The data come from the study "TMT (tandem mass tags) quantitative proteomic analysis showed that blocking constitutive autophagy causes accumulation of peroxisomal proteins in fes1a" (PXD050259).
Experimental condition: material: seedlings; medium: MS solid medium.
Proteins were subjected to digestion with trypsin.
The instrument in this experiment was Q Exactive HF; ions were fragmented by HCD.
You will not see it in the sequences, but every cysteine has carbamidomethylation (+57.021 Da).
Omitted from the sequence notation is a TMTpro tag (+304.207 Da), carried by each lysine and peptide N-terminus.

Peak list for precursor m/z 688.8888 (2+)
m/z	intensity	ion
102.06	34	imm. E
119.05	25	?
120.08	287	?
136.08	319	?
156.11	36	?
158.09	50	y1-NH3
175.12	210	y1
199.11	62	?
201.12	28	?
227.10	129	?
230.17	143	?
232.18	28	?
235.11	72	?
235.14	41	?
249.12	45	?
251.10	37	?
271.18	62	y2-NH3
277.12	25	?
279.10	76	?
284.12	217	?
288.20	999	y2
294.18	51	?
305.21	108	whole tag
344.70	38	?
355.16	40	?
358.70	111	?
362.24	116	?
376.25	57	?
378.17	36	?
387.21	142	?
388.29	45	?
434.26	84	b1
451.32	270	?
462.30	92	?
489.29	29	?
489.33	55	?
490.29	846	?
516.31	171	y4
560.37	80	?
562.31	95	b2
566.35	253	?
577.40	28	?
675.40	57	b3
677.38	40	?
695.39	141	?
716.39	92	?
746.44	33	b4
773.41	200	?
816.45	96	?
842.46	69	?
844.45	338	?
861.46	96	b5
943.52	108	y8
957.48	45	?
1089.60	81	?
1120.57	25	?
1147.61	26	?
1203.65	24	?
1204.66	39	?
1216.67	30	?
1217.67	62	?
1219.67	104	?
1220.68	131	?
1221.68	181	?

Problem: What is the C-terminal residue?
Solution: Arginine, R.

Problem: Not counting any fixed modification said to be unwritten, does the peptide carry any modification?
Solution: Negative.

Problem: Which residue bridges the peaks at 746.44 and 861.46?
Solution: Spacing 115.02 -> aspartate (D), residue mass 115.03.

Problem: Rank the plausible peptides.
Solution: EQLADLDLR
Confidence: near certain, 99%
Also possible: none close
Likely interfering peptide: GQPEGAVYDFEDK, 3+, precursor 688.36. Ions: y1 451.32, b2 490.29, y2 566.35, y3 695.39, b4 716.39, b5 773.41, y4 842.46, b6 844.45, y5 957.48